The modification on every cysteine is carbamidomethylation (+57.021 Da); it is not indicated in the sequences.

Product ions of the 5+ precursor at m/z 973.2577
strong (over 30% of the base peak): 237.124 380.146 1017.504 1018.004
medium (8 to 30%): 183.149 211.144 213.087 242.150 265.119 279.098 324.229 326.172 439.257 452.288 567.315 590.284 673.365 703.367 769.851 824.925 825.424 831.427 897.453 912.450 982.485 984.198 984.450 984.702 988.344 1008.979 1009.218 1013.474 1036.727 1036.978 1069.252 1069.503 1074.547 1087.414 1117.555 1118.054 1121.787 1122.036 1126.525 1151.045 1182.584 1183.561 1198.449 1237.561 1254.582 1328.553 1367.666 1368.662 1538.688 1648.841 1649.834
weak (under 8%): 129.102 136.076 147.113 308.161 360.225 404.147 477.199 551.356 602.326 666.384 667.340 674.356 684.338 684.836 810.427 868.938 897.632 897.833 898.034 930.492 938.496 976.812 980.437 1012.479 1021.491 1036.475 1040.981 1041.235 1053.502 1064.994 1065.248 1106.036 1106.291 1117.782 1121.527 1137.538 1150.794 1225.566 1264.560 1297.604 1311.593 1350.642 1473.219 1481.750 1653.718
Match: TYDPILQVGSNQHM[Oxidation]SDDPGANNKESLPN[Deamidated]SSPAIIQNDSHAQNNVK
Assignment confidence: 60%
Competing matches: TYDPILQVGSNQHM[Oxidation]SDDPGANN[Deamidated]KESLPNSSPAIIQNDSHAQNNVK, probability 15%; TYDPILQVGSNQHM[Oxidation]SDDPGAN[Deamidated]NKESLPNSSPAIIQNDSHAQNNVK, probability 15%
Precursor neutral mass: 4861.252 Da
Peak identities (top candidate): 147.113 is y1+; 360.225 is y3+; 602.326 is y5+; 673.365 is y6+; 810.427 is y7+; 897.453 is y8+; 1012.479 is y9+; 1126.525 is y10+; 1254.582 is y11+; 1367.666 is y12+; 684.338 is y12++; 1648.841 is y15+; 824.925 is y15++; 1018.004 is y19++; 1118.054 is y21++; 1182.584 is y22++; 1473.219 is y28++; 982.485 is y28+++; 1225.566 is y34+++; 1311.593 is y37+++; 265.119 is b2+; 380.146 is b3+; 477.199 is b4+; 590.284 is b5+; 703.367 is b6+; 831.427 is b7+; 930.492 is b8+; 1074.547 is b10+; 129.102 is y1-H2O+; 1237.561 is y11-NH3+; 1350.642 is y12-NH3+; 237.124 is a2+; 183.149 is internal PI-CO; 211.144 is internal PI; 213.087 is internal DP; 242.150 is internal LQ; 279.098 is internal YD; 324.229 is internal PIL; 326.172 is internal DPI; 439.257 is internal DPIL; 452.288 is internal PILQ; 551.356 is internal PILQV; 136.076 is imm Y; 684.836 is y12++ isotope; 825.424 is y15++ isotope; 1013.474 is y9+ isotope; 1368.662 is y12+ isotope; 1649.834 is y15+ isotope

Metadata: Material from Borreliella burgdorferi was analysed. The sample: run type: fraction series; strain: B31-5A4; extract: total proteome, high pH reversed-phase fractionation; fraction: fraction 13.